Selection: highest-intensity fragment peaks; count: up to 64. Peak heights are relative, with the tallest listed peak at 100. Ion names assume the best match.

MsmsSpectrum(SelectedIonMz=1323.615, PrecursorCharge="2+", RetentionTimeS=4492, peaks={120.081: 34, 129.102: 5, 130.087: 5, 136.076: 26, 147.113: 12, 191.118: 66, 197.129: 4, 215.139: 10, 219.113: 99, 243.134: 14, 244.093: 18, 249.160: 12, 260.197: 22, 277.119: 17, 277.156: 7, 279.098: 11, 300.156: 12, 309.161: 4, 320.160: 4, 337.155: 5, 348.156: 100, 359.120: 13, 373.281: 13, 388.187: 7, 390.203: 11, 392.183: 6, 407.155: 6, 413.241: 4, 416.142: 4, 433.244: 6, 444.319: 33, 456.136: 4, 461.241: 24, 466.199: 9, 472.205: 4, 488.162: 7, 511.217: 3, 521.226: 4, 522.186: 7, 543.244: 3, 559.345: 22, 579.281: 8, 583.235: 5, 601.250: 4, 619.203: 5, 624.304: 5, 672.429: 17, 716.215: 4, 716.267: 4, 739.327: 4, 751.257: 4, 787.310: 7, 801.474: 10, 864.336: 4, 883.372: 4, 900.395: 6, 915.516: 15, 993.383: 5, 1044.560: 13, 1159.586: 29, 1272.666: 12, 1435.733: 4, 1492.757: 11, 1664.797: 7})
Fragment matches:
y1+	147.113
y2+	260.197
y3+	373.281
y4+	444.319
y5+	559.345
y6+	672.429
y7+	801.474
y8+	915.516
y9+	1044.560
y10+	1159.586
y11+	1272.666
y12+	1435.733
y13+	1492.757
y15+	1664.797
b2+	219.113
b3+	348.156
b4+	461.241
b5+	624.304
b6+	739.327
y1-H2O+	129.102
y1-NH3+	130.087
a2+	191.118
a3+	320.160
a4+	433.244
internal EL-CO	215.139
internal EL	243.134
internal DQ	244.093
internal LY-CO	249.160
internal FE	277.119
internal LY	277.156
internal YD	279.098
internal LDA	300.156
internal DQD	359.120
internal FEL	390.203
internal LYD	392.183
internal YDQ	407.155
internal LDAL	413.241
internal DQDG	416.142
internal IDEN	472.205
internal DENE	488.162
internal ELYD	521.226
internal YDQD	522.186
immonium F	120.081
immonium Y	136.076
Candidate: AFELYDQDGN(+0.98)GYIDENELDALLK
ID confidence: 98%
Close rivals: none close
Formula: C117H172N26O44
Matched intensity: 88%
Bond coverage: 19 of 22
From protein: Calbindin (CALB1, P05937)
Position in protein: 194-216
Precursor neutral mass: 2645.215 Da

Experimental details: Organism(s): Homo sapiens. Recorded for this sample: clinical group: histologically normal; time: adult; material: kidney; extract: basic reversed-phase peptide fractionation; method: basic reversed-phase fractionation, LTQ Orbitrap Velos; fraction: 03. Proteolysis was carried out with trypsin. Note that fragmentation was by HCD.